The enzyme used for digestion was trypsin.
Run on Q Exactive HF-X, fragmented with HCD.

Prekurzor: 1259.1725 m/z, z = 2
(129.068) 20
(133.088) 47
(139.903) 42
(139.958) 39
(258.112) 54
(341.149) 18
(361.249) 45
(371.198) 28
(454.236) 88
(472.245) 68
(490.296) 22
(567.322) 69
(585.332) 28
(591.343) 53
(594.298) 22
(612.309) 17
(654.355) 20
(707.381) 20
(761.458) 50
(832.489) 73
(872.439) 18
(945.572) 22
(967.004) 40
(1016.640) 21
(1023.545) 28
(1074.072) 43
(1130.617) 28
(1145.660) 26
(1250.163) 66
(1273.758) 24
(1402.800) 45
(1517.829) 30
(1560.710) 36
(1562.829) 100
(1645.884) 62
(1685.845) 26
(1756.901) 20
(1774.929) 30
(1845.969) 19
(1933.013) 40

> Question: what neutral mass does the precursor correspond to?
Mass (neutral) 2516.330 Da, computed as (m/z − 1.00728) × 2.

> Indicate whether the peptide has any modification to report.
No modification to report.

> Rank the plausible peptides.
GAEITISAEGADEKEAIAGLTETLK
Assignment confidence: confident, 99%

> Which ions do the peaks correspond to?
361.249,y3
490.296,y4
591.343,y5
761.458,y7
832.489,y8
945.572,y9
1145.660,y11
1273.758,y12
1402.800,y13
1517.829,y14
1645.884,y16
1774.929,y17
1845.969,y18
1933.013,y19
967.004,y19(2+)
1023.545,y20(2+)
1074.072,y21(2+)
1130.617,y22(2+)
129.068,b2
258.112,b3
371.198,b4
472.245,b5
585.332,b6
872.439,b9
1685.845,b17
454.236,b5-18
567.322,b6-18
654.355,b7-18
1250.163,p-18(2+)

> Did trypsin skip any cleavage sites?
The sequence shows 1: after K14.

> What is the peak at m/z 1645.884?
The peak at m/z 1645.884 is y16: the last 16 residues (GADEKEAIAGLTETLK), charge 1+.

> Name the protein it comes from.
Phosphocarrier protein HPr (ptsH, A0A1D2KKG1, Brochothrix thermosphacta), residues 58 to 82.